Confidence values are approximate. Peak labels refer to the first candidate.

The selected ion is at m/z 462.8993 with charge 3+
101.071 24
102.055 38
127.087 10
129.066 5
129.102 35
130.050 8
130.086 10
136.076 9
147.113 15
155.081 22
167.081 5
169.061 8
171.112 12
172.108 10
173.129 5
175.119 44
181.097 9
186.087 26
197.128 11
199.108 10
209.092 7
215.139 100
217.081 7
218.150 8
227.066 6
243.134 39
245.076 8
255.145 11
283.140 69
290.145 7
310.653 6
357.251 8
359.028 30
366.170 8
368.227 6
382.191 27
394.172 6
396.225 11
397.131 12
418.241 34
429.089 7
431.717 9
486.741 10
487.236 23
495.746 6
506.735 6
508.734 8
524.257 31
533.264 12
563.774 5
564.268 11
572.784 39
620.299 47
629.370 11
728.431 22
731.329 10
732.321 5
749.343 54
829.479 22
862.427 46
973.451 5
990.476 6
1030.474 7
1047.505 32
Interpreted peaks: 101.071 [immonium Q] | 102.055 [immonium E] | 127.087 [internal-PG-CO] | 155.081 [internal-PG] | 175.119 [y1] | 186.087 [internal-GQ] | 215.139 [a2] | 217.081 [internal-ES] | 243.134 [b2] | 283.140 [internal-PGQ] | 290.145 [y2] | 310.653 [y5^2] | 366.170 [y6-H2O^2] | 382.191 [y10^3] | 396.225 [internal-PGQL] | 418.241 [y3] | 431.717 [y7^2] | 486.741 [y8-H2O^2] | 487.236 [y8-NH3^2] | 495.746 [y8^2] | 524.257 [y9^2] | 533.264 [y4] | 563.774 [y10-H2O^2] | 564.268 [y10-NH3^2] | 572.784 [y10^2] | 620.299 [y5] | 731.329 [y6-H2O] | 732.321 [y6-NH3] | 749.343 [y6] | 862.427 [y7] | 973.451 [y8-NH3] | 990.476 [y8] | 1030.474 [y9-NH3] | 1047.505 [y9]
Likeliest peptide: IEPGQLESDKDR (very strong)
Calculated monoisotopic mass: 1385.6787 Da | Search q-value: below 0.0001 | Species: Drosophila melanogaster

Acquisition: Organism of origin: Drosophila melanogaster. Digestion: trypsin. Measured on Q Exactive (HCD).